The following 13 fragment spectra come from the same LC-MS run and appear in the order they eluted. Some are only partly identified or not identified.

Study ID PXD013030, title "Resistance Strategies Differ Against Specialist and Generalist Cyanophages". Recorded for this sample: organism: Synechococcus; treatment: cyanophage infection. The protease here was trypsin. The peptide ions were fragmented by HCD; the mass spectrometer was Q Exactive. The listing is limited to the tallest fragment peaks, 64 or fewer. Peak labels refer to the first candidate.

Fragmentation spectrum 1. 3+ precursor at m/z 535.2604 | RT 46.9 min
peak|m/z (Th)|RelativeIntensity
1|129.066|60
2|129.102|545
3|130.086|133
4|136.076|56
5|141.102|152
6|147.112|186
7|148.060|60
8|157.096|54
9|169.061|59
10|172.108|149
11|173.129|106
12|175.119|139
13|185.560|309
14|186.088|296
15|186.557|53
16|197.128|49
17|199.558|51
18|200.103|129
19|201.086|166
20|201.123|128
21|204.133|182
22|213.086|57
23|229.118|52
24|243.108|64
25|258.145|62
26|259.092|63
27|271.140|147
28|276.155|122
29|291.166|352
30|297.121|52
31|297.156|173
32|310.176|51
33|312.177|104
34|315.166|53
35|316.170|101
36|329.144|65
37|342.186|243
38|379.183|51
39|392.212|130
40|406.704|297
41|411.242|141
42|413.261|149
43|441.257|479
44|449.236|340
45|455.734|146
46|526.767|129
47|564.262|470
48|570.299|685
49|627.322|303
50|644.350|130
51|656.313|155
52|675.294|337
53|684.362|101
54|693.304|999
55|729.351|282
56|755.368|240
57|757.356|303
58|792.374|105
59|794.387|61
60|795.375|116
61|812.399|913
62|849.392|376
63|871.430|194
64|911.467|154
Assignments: nothing assigned
Likeliest peptide: unknown

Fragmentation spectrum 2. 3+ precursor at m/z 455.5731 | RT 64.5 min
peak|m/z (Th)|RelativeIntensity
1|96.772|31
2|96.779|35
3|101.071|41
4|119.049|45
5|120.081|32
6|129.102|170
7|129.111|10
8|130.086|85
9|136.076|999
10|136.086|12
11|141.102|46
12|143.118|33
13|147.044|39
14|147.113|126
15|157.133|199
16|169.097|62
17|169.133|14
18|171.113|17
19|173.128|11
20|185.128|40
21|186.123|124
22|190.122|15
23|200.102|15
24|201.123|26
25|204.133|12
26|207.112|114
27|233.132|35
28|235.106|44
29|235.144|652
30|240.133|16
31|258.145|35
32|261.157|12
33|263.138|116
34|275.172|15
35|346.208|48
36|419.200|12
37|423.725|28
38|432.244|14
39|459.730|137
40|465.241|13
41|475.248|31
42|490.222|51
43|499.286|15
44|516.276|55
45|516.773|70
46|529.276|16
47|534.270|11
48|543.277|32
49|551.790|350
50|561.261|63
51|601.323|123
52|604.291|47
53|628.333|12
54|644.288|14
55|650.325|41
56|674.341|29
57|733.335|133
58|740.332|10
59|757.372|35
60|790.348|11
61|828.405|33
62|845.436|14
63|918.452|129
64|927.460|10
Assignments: 147.113 y1 +K, 275.172 y2 +Q, 346.208 y3 +A, 475.248 y4 +E, 604.291 y5 +E, 733.335 y6 +E, 918.452 y7 +K(+57.02), 459.730 y7 2+, 516.276 y8 2+ +I, 551.790 y9 2+ +A, 601.323 y10 2+ +V, 263.138 b2 +YV, 129.102 y1-H2O, 130.086 y1-NH3, 258.145 y2-NH3, 543.277 y9-NH3 2+, 235.144 a2, 143.118 VA-CO internal, 157.133 AI-CO internal, 171.113 VA internal, 185.128 AI internal, 200.102 AQ internal, 499.286 AIK(+57.02)E internal, 101.071 Q immonium, 136.076 Y immonium, 516.773 y8 2+ M+1
Likeliest peptide: YVAIK(+57.02)EEEAQK
Assignment confidence: 70%
Close rivals: none

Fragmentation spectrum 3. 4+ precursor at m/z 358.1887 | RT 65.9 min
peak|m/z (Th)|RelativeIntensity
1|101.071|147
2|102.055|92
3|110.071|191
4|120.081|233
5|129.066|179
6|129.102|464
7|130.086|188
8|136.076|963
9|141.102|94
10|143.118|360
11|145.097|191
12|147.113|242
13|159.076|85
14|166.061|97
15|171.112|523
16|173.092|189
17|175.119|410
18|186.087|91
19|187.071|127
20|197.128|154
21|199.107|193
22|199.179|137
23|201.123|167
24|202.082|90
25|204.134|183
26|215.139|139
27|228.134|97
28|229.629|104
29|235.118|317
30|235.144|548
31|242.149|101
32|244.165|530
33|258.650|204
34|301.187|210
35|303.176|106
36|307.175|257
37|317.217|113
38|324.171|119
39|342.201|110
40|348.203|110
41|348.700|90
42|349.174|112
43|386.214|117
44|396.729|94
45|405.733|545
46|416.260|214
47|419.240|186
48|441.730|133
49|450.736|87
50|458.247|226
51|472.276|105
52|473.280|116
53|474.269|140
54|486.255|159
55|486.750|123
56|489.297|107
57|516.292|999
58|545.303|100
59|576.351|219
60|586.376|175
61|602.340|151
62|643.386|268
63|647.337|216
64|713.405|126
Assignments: nothing assigned
Likeliest peptide: none found

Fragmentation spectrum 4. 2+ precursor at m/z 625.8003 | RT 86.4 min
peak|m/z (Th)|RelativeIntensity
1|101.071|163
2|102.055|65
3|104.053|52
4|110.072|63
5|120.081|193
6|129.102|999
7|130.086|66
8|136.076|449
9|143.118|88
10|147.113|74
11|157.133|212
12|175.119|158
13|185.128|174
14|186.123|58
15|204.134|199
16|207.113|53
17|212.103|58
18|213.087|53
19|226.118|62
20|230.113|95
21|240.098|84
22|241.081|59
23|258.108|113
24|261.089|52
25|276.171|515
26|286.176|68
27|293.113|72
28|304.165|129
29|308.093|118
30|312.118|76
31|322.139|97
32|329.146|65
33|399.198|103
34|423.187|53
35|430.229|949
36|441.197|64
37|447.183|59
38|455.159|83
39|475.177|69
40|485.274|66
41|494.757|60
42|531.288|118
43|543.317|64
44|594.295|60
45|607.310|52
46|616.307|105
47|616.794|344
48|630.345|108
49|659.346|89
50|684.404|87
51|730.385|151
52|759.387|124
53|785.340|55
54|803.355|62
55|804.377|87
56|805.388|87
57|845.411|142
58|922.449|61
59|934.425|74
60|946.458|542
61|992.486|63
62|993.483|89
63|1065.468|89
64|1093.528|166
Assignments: 147.113 y1 +K, 430.229 y3 +PE(+57.02), 543.317 y4 +I, 630.345 y5 +S, 759.387 y6 +E, 922.449 y7 +Y, 993.483 y8 +A, 258.108 b2 +QE, 329.146 b3 +A, 129.102 y1-H2O, 130.086 y1-NH3, 240.098 b2-H2O, 241.081 b2-NH3, 312.118 b3-NH3, 475.177 b4-NH3, 803.355 b7-H2O, 101.071 a1, 230.113 a2, 616.794 p-H2O 2+, 102.055 E immonium, 136.076 Y immonium
Likeliest peptide: QEAYESIPE(+57.02)K
Assignment confidence: 70%
Close rivals: none

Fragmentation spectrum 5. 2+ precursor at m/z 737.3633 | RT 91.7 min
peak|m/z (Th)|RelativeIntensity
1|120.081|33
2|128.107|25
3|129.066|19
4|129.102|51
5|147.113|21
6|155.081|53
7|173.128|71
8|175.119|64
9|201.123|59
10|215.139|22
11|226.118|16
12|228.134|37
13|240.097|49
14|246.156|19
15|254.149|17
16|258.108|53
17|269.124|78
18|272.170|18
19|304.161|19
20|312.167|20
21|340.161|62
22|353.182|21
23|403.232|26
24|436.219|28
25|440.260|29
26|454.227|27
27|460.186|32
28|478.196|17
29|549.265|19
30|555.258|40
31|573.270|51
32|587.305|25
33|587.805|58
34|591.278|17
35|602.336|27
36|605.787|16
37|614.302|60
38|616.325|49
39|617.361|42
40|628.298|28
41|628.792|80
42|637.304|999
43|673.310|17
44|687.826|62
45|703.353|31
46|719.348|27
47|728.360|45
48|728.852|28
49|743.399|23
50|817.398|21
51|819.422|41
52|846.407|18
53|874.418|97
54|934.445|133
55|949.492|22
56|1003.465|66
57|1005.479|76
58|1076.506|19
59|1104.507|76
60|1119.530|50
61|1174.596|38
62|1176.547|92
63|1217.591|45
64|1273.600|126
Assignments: 175.119 y1 +R, 304.161 y2 +E, 403.232 y3 +V, 617.361 y5 +TI, 819.422 y7 +SD, 934.445 y8 +S(+27.99), 1005.479 y9 +A, 1119.530 y10 +N, 1176.547 y11 +G, 1273.600 y12 +P, 637.304 y12 2+, 687.826 y13 2+ +T, 201.123 b2 +VT, 628.298 y12-H2O 2+, 628.792 y12-NH3 2+, 173.128 a2, 728.360 p-H2O 2+, 728.852 p-NH3 2+, 155.081 PG internal, 215.139 TI internal, 269.124 PGN internal, 340.161 PGNA internal
Likeliest peptide: VTPGNAS(+27.99)SDTIVER
Assignment confidence: 85%
Close rivals: none
Matched intensity: 62%
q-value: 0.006
Residues the ladder does not order: S8-D9, T10-I11

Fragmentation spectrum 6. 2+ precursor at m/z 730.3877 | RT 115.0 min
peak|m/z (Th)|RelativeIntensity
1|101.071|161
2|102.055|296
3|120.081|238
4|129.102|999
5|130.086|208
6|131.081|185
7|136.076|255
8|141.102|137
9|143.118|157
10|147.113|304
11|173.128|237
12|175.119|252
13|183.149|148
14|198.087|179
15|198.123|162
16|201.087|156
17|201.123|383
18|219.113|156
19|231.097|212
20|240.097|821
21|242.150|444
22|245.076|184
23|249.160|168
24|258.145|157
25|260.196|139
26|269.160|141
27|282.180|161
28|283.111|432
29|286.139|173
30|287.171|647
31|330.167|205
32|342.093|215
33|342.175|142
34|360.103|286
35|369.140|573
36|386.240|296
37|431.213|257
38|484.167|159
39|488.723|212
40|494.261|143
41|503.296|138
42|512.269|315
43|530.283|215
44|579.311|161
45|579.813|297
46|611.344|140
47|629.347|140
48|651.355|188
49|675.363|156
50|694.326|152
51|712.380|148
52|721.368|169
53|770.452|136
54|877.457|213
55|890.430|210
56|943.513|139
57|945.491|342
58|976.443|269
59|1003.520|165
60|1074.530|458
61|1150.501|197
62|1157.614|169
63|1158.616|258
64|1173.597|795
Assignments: 147.113 y1 +K, 260.196 y2 +L, 945.491 y9, 1074.530 y10 +E, 1173.597 y11 +V, 651.355 y12 2+ +K, 287.171 b2 +(+57.02)-TK, 386.240 b3 +V, 129.102 y1-H2O, 130.086 y1-NH3, 269.160 b2-H2O, 131.081 a1, 286.139 VEG internal, 102.055 E immonium
Likeliest peptide: (+57.02)-TKVEGIDDADVLK
Assignment confidence: 35%
Close rivals: none

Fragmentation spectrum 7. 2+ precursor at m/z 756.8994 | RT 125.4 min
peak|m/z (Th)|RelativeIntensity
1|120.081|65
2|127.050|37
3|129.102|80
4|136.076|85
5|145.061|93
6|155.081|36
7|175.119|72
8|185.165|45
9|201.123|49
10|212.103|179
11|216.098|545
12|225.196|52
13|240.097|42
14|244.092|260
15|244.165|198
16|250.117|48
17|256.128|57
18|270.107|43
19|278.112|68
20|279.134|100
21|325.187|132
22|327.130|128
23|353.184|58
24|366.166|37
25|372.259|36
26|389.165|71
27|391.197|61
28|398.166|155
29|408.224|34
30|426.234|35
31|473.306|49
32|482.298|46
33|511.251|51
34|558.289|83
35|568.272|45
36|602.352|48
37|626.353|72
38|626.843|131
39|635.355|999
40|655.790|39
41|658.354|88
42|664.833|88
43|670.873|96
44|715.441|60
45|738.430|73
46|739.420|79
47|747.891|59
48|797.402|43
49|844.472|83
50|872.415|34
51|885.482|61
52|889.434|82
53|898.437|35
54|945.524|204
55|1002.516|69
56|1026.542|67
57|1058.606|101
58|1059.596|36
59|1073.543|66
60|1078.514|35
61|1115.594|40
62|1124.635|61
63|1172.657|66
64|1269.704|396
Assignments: 244.165 y2 +PK, 372.259 y3 +K, 473.306 y4 +T, 602.352 y5 +E, 715.441 y6 +L, 844.472 y7 +E, 945.524 y8 +T, 1058.606 y9 +L, 1172.657 y10 +N, 1269.704 y11 +P, 635.355 y11 2+, 670.873 y12 2+ +A, 244.092 b2 +(+57.02)-DA, 568.272 b5 +PNL, 129.102 y1-H2O, 626.353 y11-H2O 2+, 626.843 y11-NH3 2+, 145.061 a1, 216.098 a2, 747.891 p-H2O 2+, 212.103 PN internal, 325.187 PNL internal, 426.234 PNLT internal
Likeliest peptide: (+57.02)-DAPNLTELETKPK
Assignment confidence: 70%
Close rivals: D(+57.02)APNLTELETKPK (prob. 20%)
Localization is not certain.

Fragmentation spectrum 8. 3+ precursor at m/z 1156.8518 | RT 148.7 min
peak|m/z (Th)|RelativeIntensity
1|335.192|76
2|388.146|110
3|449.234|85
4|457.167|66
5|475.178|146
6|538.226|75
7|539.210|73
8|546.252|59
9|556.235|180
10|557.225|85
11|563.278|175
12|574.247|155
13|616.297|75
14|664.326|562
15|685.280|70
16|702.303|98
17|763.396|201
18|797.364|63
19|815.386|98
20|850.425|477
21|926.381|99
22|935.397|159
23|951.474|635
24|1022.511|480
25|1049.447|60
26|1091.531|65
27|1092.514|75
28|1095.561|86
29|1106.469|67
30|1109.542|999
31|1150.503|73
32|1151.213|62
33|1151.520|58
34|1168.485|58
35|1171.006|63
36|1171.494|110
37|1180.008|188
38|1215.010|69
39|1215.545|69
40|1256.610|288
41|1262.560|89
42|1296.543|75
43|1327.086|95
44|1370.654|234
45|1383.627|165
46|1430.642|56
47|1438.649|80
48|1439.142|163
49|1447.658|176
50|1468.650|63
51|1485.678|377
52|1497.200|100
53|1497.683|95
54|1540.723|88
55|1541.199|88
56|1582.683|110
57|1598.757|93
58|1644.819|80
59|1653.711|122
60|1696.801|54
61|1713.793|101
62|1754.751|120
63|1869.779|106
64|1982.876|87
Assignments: 335.192 y3 +STK, 449.234 y4 +N, 563.278 y5 +N, 664.326 y6 +T, 1262.560 y23 2+, 1327.086 y24 2+ +E, 1383.627 y25 2+ +L, 1447.658 y26 2+ +Q, 1497.200 y27 2+ +V, 1540.723 y28 2+ +S, 388.146 b4, 475.178 b5 +S, 574.247 b6 +V, 702.303 b7 +Q, 815.386 b8 +L, 1215.545 b11 +EDR, 546.252 y5-NH3, 1438.649 y26-H2O 2+, 1439.142 y26-NH3 2+, 457.167 b5-H2O, 556.235 b6-H2O, 557.225 b6-NH3, 685.280 b7-NH3, 797.364 b8-H2O
Likeliest peptide: DTGNSVQLEDRHTDATDIDNFSATSITNNSTK selected as M+1
Assignment confidence: 90%
Close rivals: none
Matched intensity: 32%
Residues the ladder does not order: D1-N4, D10-R11, H12-I26, S30-K32

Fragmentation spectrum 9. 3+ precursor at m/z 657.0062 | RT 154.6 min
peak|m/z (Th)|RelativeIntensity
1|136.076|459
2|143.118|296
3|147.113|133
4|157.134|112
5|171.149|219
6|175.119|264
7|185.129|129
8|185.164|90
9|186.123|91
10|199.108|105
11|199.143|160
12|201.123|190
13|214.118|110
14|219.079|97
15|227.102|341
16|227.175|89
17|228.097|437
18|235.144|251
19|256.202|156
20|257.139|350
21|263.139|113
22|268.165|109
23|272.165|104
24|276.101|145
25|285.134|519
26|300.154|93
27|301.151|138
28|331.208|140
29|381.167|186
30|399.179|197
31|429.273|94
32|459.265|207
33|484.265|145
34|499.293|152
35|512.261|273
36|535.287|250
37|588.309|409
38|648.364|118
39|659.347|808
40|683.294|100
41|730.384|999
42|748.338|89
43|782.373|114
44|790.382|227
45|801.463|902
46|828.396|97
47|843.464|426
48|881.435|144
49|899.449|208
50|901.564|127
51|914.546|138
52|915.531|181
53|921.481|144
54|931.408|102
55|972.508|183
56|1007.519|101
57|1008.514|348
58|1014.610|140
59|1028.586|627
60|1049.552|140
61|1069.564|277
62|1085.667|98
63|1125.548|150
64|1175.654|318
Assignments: 175.119 y1 +R, 331.208 y3 +GV, 459.265 y4 +Q, 588.309 y5 +E, 659.347 y6 +A, 730.384 y7 +A, 843.464 y8 +I, 972.508 y9 +E, 1069.564 y10 +P, 535.287 y10 2+, 199.143 b2 +VV, 499.293 b5 +SVN, 828.396 b8 +VDD, 899.449 b9 +A, 1125.548 b11 +PE, 268.165 b3-H2O, 881.435 b9-H2O, 171.149 a2, 301.151 SVN internal
Likeliest peptide: VVSVNVDDAPEIAAEQGVR selected as M+1
Assignment confidence: 99%
Close rivals: none
Matched intensity: 36%
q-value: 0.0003
Residues the ladder does not order: S3-N5, V6-D8, G17-V18

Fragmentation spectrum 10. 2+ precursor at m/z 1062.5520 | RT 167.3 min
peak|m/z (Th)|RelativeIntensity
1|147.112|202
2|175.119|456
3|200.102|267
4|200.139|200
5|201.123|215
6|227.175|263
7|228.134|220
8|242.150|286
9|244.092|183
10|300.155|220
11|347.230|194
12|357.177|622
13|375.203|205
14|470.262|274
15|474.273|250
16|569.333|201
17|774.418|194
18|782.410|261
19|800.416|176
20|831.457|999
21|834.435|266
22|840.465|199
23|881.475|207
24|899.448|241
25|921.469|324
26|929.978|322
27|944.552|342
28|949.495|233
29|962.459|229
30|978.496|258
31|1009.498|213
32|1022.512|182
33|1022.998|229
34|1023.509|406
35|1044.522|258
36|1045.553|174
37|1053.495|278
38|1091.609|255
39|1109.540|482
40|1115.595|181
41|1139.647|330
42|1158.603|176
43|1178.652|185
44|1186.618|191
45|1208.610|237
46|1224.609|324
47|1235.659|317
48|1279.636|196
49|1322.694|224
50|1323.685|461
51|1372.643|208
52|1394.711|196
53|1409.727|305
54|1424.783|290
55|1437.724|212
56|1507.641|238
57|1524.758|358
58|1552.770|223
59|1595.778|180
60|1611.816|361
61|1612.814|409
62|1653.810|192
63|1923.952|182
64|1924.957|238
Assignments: 949.495 y8, 1224.609 y11 +STS, 1323.685 y12 +V, 1394.711 y13 +A, 1552.770 y15 +GT, 357.177 b3 +LDQ, 470.262 b4 +L, 800.416 b8, 782.410 b8-H2O, 881.475 b9-H2O, 929.978 b18-H2O 2+, 201.123 a2
Likeliest peptide: LDQLTGTAVSTSPINHQLMP selected as M+1
Assignment confidence: 90%
Close rivals: none
Matched intensity: 20%
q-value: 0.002
Residues the ladder does not order: L1-Q3, G6-T7, S10-S12, P13-P20

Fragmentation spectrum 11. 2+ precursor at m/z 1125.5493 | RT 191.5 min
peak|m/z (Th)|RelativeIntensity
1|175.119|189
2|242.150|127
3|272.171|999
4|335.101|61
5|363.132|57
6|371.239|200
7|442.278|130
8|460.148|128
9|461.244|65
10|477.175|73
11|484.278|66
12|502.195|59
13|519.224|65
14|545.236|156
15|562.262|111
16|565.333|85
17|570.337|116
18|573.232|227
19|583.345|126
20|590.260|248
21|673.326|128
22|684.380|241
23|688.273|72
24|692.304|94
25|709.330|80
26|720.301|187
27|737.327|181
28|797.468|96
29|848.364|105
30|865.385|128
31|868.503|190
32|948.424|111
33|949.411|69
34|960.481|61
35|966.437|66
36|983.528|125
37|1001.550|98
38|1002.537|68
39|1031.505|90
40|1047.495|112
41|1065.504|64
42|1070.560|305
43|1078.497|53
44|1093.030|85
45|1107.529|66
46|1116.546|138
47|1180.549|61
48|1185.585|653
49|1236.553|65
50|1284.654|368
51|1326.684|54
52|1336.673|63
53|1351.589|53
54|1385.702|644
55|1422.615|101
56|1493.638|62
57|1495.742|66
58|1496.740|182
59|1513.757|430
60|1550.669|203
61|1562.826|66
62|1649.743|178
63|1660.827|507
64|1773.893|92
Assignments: 175.119 y1 +R, 272.171 y2 +P, 371.239 y3 +V, 442.278 y4 +A, 570.337 y5 +Q, 684.380 y6 +N, 797.468 y7 +L, 868.503 y8 +A, 983.528 y9 +D, 1070.560 y10 +S, 1185.585 y11 +D, 1284.654 y12 +V, 1385.702 y13 +T, 1513.757 y14 +Q, 1660.827 y15 +F, 363.132 b4, 477.175 b5 +N, 590.260 b6 +L, 737.327 b7 +F, 865.385 b8 +Q, 966.437 b9 +T, 1065.504 b10 +V, 1495.742 y14-H2O, 1496.740 y14-NH3, 460.148 b5-NH3, 573.232 b6-NH3, 720.301 b7-NH3, 848.364 b8-NH3, 948.424 b9-H2O, 949.411 b9-NH3, 1047.495 b10-H2O, 562.262 a6, 709.330 a7, 1116.546 p-H2O 2+, 335.101 GM(+31.99)N internal
Likeliest peptide: AAGM(+31.99)NLFQTVDSDALNQAVPR
Assignment confidence: 85%
Close rivals: none
Matched intensity: 75%
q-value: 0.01
Residues the ladder does not order: A1-M4

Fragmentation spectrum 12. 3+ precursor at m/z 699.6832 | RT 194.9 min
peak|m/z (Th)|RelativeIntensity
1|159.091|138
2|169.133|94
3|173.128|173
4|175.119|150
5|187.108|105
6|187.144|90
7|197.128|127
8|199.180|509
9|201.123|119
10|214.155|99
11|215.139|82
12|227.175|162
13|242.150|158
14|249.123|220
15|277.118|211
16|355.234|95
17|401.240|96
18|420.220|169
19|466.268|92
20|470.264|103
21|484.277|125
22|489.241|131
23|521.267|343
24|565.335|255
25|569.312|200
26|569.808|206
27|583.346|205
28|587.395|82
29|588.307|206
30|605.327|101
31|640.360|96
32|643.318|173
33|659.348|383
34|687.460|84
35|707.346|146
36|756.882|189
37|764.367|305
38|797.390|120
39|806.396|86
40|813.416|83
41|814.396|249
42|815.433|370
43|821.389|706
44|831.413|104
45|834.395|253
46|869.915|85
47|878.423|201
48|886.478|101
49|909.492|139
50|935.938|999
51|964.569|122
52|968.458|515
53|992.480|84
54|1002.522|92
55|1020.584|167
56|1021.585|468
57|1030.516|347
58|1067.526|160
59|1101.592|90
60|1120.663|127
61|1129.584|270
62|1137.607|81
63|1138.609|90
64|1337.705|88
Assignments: 175.119 y1 +R, 420.220 y4 +SAS, 521.267 y5 +T, 707.346 y6 +W, 764.367 y7 +G, 821.389 y8 +G, 968.458 y9 +F, 1067.526 y10 +V, 814.396 y15 2+, 878.423 y16 2+ +Q, 935.938 y17 2+ +D, 992.480 y18 2+ +I, 227.175 b2 +LI, 470.264 b4 +DQ, 834.395 b7 +D(+21.98)QV, 1030.516 b9 +PV, 1129.584 b10 +V, 869.915 y16-NH3 2+, 199.180 a2, 806.396 a7, 1002.522 a9, 1101.592 a10, 169.133 VP-CO internal, 197.128 VP internal, 159.091 W immonium
Likeliest peptide: LIDQDQVPVVFGGWTSASR + a sodium ion in place of a proton (+21.982 Da) (site open)
Assignment confidence: 90%
Close rivals: none

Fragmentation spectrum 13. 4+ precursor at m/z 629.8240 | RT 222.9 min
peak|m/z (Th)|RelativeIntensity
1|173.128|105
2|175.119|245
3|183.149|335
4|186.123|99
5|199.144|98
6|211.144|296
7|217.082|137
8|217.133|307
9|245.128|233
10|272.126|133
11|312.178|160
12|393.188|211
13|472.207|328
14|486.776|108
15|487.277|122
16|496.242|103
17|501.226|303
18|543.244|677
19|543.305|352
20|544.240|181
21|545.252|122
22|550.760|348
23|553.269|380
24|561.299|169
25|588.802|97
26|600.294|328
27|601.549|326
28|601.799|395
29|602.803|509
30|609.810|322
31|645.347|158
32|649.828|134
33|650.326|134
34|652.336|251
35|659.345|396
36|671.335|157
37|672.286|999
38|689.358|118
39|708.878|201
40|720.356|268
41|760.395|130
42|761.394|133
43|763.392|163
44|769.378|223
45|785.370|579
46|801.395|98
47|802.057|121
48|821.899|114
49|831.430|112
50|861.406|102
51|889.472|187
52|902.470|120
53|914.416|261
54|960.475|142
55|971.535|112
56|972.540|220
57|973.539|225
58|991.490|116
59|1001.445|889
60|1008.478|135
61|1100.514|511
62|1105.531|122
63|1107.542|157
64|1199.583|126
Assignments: 175.119 y1 +R, 312.178 y2 +H, 472.207 y3 +C(+57.02), 543.244 y4 +A, 272.126 y4 2+, 672.286 y5 +E, 785.370 y6 +L, 393.188 y6 2+, 914.416 y7 +E, 1001.445 y8 +S, 501.226 y8 2+, 1100.514 y9 +V, 550.760 y9 2+, 1199.583 y10 +V, 600.294 y10 2+, 649.828 y11 2+ +V, 763.392 y13 2+ +LN, 671.335 y17 3+, 720.356 y18 3+ +F, 769.378 y19 3+ +F, 601.549 y20 4+ +P, 211.144 b2 +LP, 991.490 b8, 496.242 b8 2+, 609.810 b10 2+ +LN, 659.345 b11 2+ +V, 708.878 b12 2+ +V, 183.149 a2, 199.144 VV internal, 217.082 SE internal, 217.133 PF-CO internal, 245.128 PF internal, 601.799 y20 4+ M+1, 650.326 y11 2+ M+1
Likeliest peptide: LPFFGEK(+57.02)DLNVVVSELEAC(+57.02)HR
Assignment confidence: 20%
Close rivals: LPFFGE(+57.02)KDLNVVVSELEAC(+57.02)HR (prob. 10%); LPFFGEKD(+57.02)LNVVVSELEAC(+57.02)HR (prob. 5%)
Localization is not certain.